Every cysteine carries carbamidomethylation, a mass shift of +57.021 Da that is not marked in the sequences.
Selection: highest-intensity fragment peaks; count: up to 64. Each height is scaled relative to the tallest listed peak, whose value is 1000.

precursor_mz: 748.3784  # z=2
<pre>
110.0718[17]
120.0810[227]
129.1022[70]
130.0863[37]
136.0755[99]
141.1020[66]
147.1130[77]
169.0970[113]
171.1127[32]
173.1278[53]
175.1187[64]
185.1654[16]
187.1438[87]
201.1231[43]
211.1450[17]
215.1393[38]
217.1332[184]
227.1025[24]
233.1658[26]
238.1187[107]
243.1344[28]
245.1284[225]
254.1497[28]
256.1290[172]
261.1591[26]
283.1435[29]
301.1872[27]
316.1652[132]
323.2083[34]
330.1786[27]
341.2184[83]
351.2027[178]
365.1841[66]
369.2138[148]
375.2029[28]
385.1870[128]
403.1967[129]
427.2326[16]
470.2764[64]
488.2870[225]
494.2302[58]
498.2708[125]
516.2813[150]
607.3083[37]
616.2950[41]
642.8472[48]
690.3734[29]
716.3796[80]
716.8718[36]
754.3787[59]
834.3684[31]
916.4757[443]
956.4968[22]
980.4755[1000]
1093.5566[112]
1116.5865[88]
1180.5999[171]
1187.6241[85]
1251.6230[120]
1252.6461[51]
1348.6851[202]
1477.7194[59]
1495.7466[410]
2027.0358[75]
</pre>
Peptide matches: {"FPASLPEFLEM[+15.9949]AK": "very strong, 99%"}
Mods: oxidation on M11; Molecular formula: C70H106N14O20S; Theoretical neutral mass: 1494.7429 Da; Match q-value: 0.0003; Precursor neutral mass: 1494.742 Da
Peak identities: 147.1130 (y1); 365.1841 (y3); 494.2302 (y4); 607.3083 (y5); 754.3787 (y6); 980.4755 (y8); 1093.5566 (y9); 1180.5999 (y10); 1251.6230 (y11); 1348.6851 (y12); 245.1284 (b2); 316.1652 (b3); 403.1967 (b4); 516.2813 (b5); 129.1022 (y1-H2O); 130.0863 (y1-NH3); 201.1231 (y2-NH3); 301.1872 (y3-CH4SO); 916.4757 (y8-CH4SO); 1116.5865 (y10-CH4SO); 1187.6241 (y11-CH4SO); 385.1870 (b4-H2O); 498.2708 (b5-H2O); 217.1332 (a2); 375.2029 (a4); 488.2870 (a5); 716.3796 (parent-CH4SO++); 1495.7466 (parent); 141.1020 (internal PA-CO); 169.0970 (internal PA); 211.1450 (internal LP); 215.1393 (internal LE-CO); 227.1025 (internal PE); 233.1658 (internal FL-CO); 238.1187 (internal PAS-H2O); 243.1344 (internal LE); 256.1290 (internal PAS); 261.1591 (internal FL); 369.2138 (internal PASL); 616.2950 (internal PEFLE); 120.0810 (immonium F)

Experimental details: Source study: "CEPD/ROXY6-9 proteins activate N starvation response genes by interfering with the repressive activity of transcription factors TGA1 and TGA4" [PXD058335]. The sample under study is from Arabidopsis thaliana. Proteins were digested with trypsin. The mass spectrometer was Q Exactive HF. Charge deconvolution was applied to those fragments whose charge was readable.